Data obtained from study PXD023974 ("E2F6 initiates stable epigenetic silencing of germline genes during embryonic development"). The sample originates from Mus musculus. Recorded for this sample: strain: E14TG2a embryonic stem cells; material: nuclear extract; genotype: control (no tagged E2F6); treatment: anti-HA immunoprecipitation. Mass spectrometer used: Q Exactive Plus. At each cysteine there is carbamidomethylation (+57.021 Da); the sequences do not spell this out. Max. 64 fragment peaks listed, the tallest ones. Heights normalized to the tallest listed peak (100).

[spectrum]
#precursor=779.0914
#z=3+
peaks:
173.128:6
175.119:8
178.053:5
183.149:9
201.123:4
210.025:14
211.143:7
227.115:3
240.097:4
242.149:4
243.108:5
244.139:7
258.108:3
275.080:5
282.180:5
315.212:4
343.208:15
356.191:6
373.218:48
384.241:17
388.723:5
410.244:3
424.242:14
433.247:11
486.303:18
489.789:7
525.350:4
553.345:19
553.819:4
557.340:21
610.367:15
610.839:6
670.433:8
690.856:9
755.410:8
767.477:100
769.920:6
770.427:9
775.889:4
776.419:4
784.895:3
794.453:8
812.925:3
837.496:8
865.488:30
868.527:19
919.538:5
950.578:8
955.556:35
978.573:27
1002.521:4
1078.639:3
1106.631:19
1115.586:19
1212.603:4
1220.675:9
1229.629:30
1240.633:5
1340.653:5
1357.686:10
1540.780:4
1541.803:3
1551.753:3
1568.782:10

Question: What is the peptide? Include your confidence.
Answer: SRVPLGPSALQNCSTPLALPTR (99%)

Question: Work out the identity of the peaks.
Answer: 767.48 [y7]; 373.22 [y3]; 955.56 [y9]; 865.49 [b9]; 1229.63 [y11]; 978.57 [b10]; 557.34 [y5]; 1115.59 [y10]; 868.53 [y8]; 553.35 [b5]; 1106.63 [b11]; 486.30 [y4]; 384.24 [y7 2+]; 343.21 [b3]; 610.37 [b6]; 424.24 [b9-H2O 2+]; 433.25 [b9 2+]; 1357.69 [y12]; 1568.78 [b15]; 1220.68 [b12]; 690.86 [b13 2+]; 183.15 [int. PL-CO]; 950.58 [a10]; 175.12 [y1]; 837.50 [a9]; 794.45 [b8]; 244.14 [b2]; 211.14 [int. PL]; 489.79 [b10 2+]; 356.19 [y3-NH3]; 610.84 [b12 2+]; 282.18 [int. PLA]; 1340.65 [y12-NH3]; 275.08 [int. NC]; 388.72 [b8-H2O 2+]; 243.11 [int. QN]; 525.35 [a5]; 315.21 [a3]; 242.15 [int. LQ]; 1540.78 [a15]; 775.89 [b15-H2O 2+]; 1212.60 [y11-NH3]; 553.82 [b11 2+]; 227.12 [b2-NH3]; 1541.80 [y14]; 784.90 [b15 2+]; 1078.64 [a11]; 1551.75 [b15-NH3]

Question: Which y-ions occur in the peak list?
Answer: y1, y3, y4, y5, y7, y8, y9, y10, y11, y12 and y14.